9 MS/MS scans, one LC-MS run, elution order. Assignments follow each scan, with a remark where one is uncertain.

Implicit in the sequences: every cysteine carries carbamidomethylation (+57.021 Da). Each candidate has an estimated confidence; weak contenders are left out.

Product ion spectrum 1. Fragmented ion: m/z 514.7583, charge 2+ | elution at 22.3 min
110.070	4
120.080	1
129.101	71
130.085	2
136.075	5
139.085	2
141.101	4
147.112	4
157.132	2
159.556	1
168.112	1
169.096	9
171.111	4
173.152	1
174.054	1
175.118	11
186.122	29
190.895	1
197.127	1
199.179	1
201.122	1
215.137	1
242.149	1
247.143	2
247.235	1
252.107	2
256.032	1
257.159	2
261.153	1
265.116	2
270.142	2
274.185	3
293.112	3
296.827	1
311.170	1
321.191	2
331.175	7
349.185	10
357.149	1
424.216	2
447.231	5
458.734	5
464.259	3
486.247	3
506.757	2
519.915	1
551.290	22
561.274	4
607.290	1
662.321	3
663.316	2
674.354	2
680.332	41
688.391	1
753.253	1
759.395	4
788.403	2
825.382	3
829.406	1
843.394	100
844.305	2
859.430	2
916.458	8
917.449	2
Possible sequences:
1) GKYESW(+3.99)VR	highly likely
PTMs: oxidation to kynurenine on W6 | Chemical formula: C46H69N13O14 | Precursor error: -6.5 ppm | Explained intensity: 62% | Backbone bonds with an ion: 7 of 7 | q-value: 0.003 | Protein match: RagB/SusD domain protein (Fjoh_4558, A5FB66) | Location: 212-219 | Order not fixed by the main ion series: none
Peak identities:
y1: 175.118
y2: 274.185
y3: 464.259
y4: 551.290
y5: 680.332
y6: 843.394
y7^2+: 486.247
b2: 186.122
b3: 349.185
y2-17: 257.159
y3-17: 447.231
y5-18: 662.321
y6-18: 825.382
b2-18: 168.112
b2-17: 169.096
b3-18: 331.175
a3: 321.191
int. YE-28: 265.116
int. YE: 293.112
imm. Y: 136.075

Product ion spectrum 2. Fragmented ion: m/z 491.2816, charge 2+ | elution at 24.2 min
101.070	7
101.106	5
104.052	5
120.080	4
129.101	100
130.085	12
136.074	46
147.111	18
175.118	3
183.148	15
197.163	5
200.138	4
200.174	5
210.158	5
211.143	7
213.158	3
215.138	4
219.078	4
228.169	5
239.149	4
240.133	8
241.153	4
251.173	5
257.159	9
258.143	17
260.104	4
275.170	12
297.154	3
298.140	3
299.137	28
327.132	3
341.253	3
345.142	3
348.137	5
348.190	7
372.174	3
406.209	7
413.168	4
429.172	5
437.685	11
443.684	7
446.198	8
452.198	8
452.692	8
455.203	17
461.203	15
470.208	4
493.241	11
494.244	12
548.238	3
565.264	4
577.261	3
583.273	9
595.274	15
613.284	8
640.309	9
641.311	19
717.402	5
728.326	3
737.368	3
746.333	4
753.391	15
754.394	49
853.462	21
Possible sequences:
1) KVIFSMQK picked at isotope +1	almost certain
PTMs: none | Chemical formula: C45H77N11O11S | Explained intensity: 50% | Backbone bonds with an ion: 6 of 7 | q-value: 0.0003 | Protein match: Energy-dependent translational throttle protein EttA (ettA, A5FFT5) | Location: 6-13 | Order not fixed by the main ion series: K1-V2
Peak identities:
y1: 147.111
y2: 275.170
y3: 406.209
y4: 493.241
y5: 640.309
y6: 753.391
b2: 228.169
b3: 341.253
y1-18: 129.101
y1-17: 130.085
y2-18: 257.159
y2-17: 258.143
b2-18: 210.158
b2-17: 211.143
a1: 101.106
a2: 200.174
int. IFS: 348.190
imm. Q: 101.070
imm. M: 104.052
imm. F: 120.080
y5 13C: 641.311
y6 13C: 754.394

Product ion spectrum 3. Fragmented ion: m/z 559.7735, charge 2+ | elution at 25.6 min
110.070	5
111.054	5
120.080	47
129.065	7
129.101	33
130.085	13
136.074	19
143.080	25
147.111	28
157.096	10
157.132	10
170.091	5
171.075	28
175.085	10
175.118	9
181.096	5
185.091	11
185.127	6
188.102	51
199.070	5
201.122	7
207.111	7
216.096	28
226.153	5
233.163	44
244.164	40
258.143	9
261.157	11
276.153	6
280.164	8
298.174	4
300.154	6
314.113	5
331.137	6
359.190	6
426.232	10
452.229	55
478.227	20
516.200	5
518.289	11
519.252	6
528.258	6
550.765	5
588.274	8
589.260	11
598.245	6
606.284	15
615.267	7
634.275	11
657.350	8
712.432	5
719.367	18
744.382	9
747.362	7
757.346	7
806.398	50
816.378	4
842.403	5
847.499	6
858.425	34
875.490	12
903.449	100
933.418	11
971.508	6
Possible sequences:
1) NTPSIQW(+15.99)EK	highly likely
PTMs: oxidation on W7 | Chemical formula: C49H75N13O17 | Precursor error: -7.1 ppm | Explained intensity: 53% | Backbone bonds with an ion: 7 of 8 | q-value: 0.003 | Protein match: PgPepO oligopeptidase peptidase family M13 (Fjoh_0959, A5FLC8) | Location: 276-284 | Order not fixed by the main ion series: N1-T2
Peak identities:
y1: 147.111
y2: 276.153
y3: 478.227
y4: 606.284
y5: 719.367
y6: 806.398
y7: 903.449
y7^2+: 452.229
b2: 216.096
y1-18: 129.101
y1-17: 130.085
y2-18: 258.143
y4-18: 588.274
y4-17: 589.260
b2-17: 199.070
a2: 188.102
precursor-18^2+: 550.765
int. PS-28: 157.096
int. PS: 185.091
int. SI: 201.122
int. PSI-18: 280.164
int. PSI: 298.174
int. QW(+15.99): 331.137
int. PSIQ: 426.232
int. PSIQW(+15.99)E: 757.346

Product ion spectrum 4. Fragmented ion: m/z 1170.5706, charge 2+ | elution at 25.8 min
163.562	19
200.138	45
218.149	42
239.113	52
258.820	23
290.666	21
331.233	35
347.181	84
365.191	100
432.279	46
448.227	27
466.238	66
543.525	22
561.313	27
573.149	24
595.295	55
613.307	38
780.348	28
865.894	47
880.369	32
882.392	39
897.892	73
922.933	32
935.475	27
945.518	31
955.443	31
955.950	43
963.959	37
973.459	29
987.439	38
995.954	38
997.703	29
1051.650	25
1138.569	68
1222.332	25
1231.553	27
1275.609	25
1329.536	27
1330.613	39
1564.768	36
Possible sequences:
1) NIHTFVNHTHETTM(+15.99)DLTLAK picked at isotope +1	almost certain
PTMs: oxidation on M14 | Chemical formula: C101H159N29O33S | Explained intensity: 56% | Backbone bonds with an ion: 10 of 19 | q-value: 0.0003 | Protein match: UDP-N-acetylglucosamine 2-epimerase (Fjoh_0304, A5FN73) | Location: 59-78 | Order not fixed by the main ion series: N1-H3, V6-T9, T12-D15, A19-K20
Peak identities:
y2: 218.149
y3: 331.233
y4: 432.279
y10: 1138.569
y11: 1275.609
b3: 365.191
b4: 466.238
b5: 613.307
b11: 1330.613
b15^2+: 897.892
y9-64: 945.518
b3-18: 347.181
b4-18: 448.227
b5-18: 595.295
b17-18^2+: 995.954
a2: 200.138
int. HT: 239.113

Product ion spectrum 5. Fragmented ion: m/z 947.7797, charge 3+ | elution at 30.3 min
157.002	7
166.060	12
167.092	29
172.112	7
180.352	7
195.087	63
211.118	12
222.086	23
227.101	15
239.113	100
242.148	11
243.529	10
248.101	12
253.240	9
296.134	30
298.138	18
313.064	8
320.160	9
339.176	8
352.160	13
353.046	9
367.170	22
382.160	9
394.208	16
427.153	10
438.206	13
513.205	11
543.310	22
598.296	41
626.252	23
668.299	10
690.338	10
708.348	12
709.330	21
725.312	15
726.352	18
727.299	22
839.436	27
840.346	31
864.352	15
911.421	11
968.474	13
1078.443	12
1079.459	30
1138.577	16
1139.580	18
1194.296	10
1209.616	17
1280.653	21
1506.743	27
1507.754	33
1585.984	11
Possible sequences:
1) THGAASSDHVDKEPEAAGLELQGFGW(+3.99)K	highly likely
PTMs: oxidation to kynurenine on W26 | Chemical formula: C123H185N35O43 | Precursor error: -6.8 ppm | Explained intensity: 71% | Backbone bonds with an ion: 16 of 26 | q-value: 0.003 | Protein match: Catalase-peroxidase (katG, A5FD11) | Location: 293-319 | Order not fixed by the main ion series: T1-H2, S6-D8, V10-D11, K12-E13, P14-E15, G18-L19, G23-F24, G25-K27
Peak identities:
y3: 394.208
y5: 598.296
y6: 726.352
y7: 839.436
y8: 968.474
y10: 1138.577
y11: 1209.616
y12: 1280.653
y14: 1506.743
b2: 239.113
b3: 296.134
b4: 367.170
b5: 438.206
b8: 727.299
b9: 864.352
b11: 1078.443
b13^2+: 668.299
y2-17: 320.160
y6-17: 709.330
a2: 211.118
a4: 339.176
int. HG-28: 167.092
int. HG: 195.087
int. EP: 227.101
int. LQ: 242.148
int. GW(+3.99): 248.101
int. PEA: 298.138
int. DHV: 352.160
int. SSDH: 427.153
y10 13C: 1139.580
y14 13C: 1507.754

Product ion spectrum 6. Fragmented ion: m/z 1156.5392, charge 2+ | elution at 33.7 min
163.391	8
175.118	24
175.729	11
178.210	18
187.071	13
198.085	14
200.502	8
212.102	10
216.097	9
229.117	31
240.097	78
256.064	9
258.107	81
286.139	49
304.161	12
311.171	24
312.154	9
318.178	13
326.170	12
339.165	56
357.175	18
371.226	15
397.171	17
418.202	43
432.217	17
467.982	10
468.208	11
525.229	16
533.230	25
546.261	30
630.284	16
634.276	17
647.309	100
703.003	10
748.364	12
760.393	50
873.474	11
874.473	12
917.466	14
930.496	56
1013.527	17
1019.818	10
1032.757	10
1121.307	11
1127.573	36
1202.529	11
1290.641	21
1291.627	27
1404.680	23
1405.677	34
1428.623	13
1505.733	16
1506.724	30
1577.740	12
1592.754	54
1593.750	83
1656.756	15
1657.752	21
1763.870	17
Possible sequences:
1) EQVEGISTNYNM(+15.99)GLITNNE(+14.02)R	highly likely
PTMs: oxidation on M12 and methylation on E19 | Chemical formula: C95H154N28O37S | Precursor error: -4.8 ppm | Explained intensity: 71% | Backbone bonds with an ion: 11 of 19 | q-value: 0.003 | Protein match: DNA-directed RNA polymerase subunit beta' (rpoC, A5FIJ4) | Location: 679-698 | Order not fixed by the main ion series: E1-Q2, E4-I6, S7-M12
Peak identities:
y1: 175.118
y2: 318.178
y3: 432.217
y4: 546.261
y5: 647.309
y6: 760.393
y7: 873.474
y8: 930.496
y14: 1656.756
b2: 258.107
b3: 357.175
y5-17: 630.284
y9-64: 1013.527
y10-64: 1127.573
y11-64: 1290.641
y12-64: 1404.680
y13-64: 1505.733
y14-64: 1592.754
b2-18: 240.097
b3-18: 339.165
b4-18: 468.208
b5-18: 525.229
int. EG: 187.071
int. TN-18: 198.085
int. TN: 216.097
int. VE: 229.117
int. VEG: 286.139
y7 13C: 874.473
y12-64 13C: 1405.677
y14-64 13C: 1593.750
y14 13C: 1657.752

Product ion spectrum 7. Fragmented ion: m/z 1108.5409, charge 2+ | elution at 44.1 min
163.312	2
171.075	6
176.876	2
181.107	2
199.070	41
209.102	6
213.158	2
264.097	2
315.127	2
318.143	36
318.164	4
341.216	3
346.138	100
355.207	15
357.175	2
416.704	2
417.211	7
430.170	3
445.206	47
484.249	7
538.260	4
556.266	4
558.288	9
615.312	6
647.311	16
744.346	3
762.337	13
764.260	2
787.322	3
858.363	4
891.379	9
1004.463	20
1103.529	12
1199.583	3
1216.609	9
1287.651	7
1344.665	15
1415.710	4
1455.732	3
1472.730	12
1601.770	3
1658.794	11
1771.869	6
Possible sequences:
1) (+26.02)-DGFVLGEGAGALVLEDYEHAK	highly likely
PTMs: an acetaldehyde adduct on the N-terminus | Precursor error: -5.6 ppm | Explained intensity: 93% | Backbone bonds with an ion: 17 of 20 | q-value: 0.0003 | Protein match: 3-oxoacyl-[acyl-carrier-protein] synthase 2 (Fjoh_1138, A5FKU8) | Location: 242-262 | Order not fixed by the main ion series: D1-G2, H19-K21
Peak identities:
y3: 355.207
y4: 484.249
y5: 647.311
y6: 762.337
y7: 891.379
y8: 1004.463
y9: 1103.529
y10: 1216.609
y11: 1287.651
y12: 1344.665
y13: 1415.710
y14: 1472.730
y15: 1601.770
y16: 1658.794
y17: 1771.869
b2: 199.070
b3: 346.138
b4: 445.206
b5: 558.288
b6: 615.312
b7: 744.346
y10-17: 1199.583
a2: 171.075
a3: 318.143
a4: 417.211
int. HA-28: 181.107
int. HA: 209.102
int. VL: 213.158
int. GEGA: 315.127
int. GALV: 341.216
int. LGEG: 357.175
int. YEH: 430.170

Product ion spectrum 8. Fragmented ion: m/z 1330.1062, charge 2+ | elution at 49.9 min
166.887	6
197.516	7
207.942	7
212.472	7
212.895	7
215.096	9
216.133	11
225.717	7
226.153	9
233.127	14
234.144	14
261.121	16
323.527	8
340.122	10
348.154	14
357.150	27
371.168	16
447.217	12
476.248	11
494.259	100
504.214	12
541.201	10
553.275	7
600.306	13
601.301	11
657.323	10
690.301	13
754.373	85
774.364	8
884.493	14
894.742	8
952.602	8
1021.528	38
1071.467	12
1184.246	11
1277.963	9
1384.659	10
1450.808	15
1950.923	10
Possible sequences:
1) NNQFALDWFSN(+0.98)NWPGIPYPYSK	about even
2) NNQFALDWFSNN(+0.98)WPGIPYPYSK	less likely
Protein match: Aminopeptidase N-like protein peptidase family M1 (Fjoh_4868, A5FA98) | Location: 334-355
Peak identities (first sequence):
y2: 234.144
y4: 494.259
y5: 657.323
y6: 754.373
y9: 1021.528
b3: 357.150
b4: 504.214
y2-18: 216.133
y4-18: 476.248
b3-17: 340.122
int. PY-28: 233.127
int. PY: 261.121
int. PYS: 348.154

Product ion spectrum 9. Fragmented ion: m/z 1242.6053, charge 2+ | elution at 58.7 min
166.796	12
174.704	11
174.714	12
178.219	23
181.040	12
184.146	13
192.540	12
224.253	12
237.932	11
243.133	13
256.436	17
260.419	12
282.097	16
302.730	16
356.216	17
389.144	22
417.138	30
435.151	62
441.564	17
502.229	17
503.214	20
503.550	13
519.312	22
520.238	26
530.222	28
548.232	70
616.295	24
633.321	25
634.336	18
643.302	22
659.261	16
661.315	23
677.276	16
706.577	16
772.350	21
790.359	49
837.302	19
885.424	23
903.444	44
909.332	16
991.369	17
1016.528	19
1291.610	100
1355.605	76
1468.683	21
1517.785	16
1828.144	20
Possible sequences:
1) N(+0.98)GFDLIEILLPSNM(+15.99)EFDATTVK	highly likely
PTMs: deamidation on N1 and oxidation on M14 | Chemical formula: C111H174N24O38S | Precursor error: -7.3 ppm | Explained intensity: 64% | Backbone bonds with an ion: 9 of 21 | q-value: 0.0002 | Protein match: Xylose isomerase domain protein TIM barrel (Fjoh_4045, A5FCK9) | Location: 32-53 | Order not fixed by the main ion series: N1-D4, P11-F16, A18-K22
Peak identities:
y5: 519.312
y6: 634.336
y12: 1355.605
y13: 1468.683
b4: 435.151
b5: 548.232
b6: 661.315
b7: 790.359
b8: 903.444
b9: 1016.528
y12-64: 1291.610
y14-64: 1517.785
b4-18: 417.138
b5-18: 530.222
b6-18: 643.302
b7-18: 772.350
b8-18: 885.424
a5: 520.238
a6: 633.321
int. IE: 243.133
int. LIE: 356.216

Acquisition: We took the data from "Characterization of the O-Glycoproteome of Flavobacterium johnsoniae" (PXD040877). Taxonomy: Flavobacterium johnsoniae UW101. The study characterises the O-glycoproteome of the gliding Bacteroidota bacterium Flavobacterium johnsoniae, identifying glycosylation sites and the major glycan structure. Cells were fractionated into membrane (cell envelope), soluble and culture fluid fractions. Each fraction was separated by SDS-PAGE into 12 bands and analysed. Experimental condition: strain: UW101; material: soluble fraction; extract: SDS-PAGE gel bands, trypsin digest. Proteins were proteolysed with trypsin. Spectrometer: Orbitrap Fusion Lumos.